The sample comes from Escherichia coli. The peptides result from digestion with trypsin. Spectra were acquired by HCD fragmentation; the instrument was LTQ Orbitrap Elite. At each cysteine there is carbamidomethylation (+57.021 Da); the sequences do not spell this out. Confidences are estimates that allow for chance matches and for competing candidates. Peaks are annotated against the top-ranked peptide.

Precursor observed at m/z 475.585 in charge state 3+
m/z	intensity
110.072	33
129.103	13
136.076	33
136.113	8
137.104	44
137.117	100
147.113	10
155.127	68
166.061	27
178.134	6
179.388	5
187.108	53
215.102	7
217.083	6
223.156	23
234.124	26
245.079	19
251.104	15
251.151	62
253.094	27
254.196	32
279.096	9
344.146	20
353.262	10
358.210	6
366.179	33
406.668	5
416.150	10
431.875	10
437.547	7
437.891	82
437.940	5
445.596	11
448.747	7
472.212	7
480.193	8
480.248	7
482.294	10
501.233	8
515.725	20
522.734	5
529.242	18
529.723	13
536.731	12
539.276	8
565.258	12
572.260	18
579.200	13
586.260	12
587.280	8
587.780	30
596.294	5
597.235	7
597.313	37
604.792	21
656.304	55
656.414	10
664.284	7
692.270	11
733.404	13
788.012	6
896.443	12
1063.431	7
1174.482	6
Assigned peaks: 155.127 is y_1, 254.196 is y_2, 353.262 is y_3, 482.294 is y_4, 597.313 is y_5, 733.404 is y_6, 448.747 is y_7^2+, 587.780 is y_9^2+, 656.304 is y_10^2+, 251.151 is b_2, 366.179 is b_3, 529.242 is b_4, 692.270 is b_5, 472.212 is b_7^2+, 536.731 is b_8^2+, 586.260 is b_9^2+, 137.117 is y_1-H2O, 358.210 is y_6-H2O^2+, 223.156 is a_2, 501.233 is a_4, 416.150 is internal HDY, 480.248 is internal K[Label:13C(6)15N(2)]DEV, 579.200 is internal HDYY, 110.072 is immonium H, 136.076 is immonium Y
Proposed peptide: LHDYYK[Label:13C(6)15N(2)]DEVVK[Label:13C(6)15N(2)]
Probability: 99%
PTMs: a heavy SILAC label on K6 and a heavy SILAC label on K11
Monoisotopic mass: 1423.7318 Da
Cleavages seen: 10 of 10
From protein: Large ribosomal subunit protein uL5 (rplE, P62401)
Precursor neutral mass: 1423.733 Da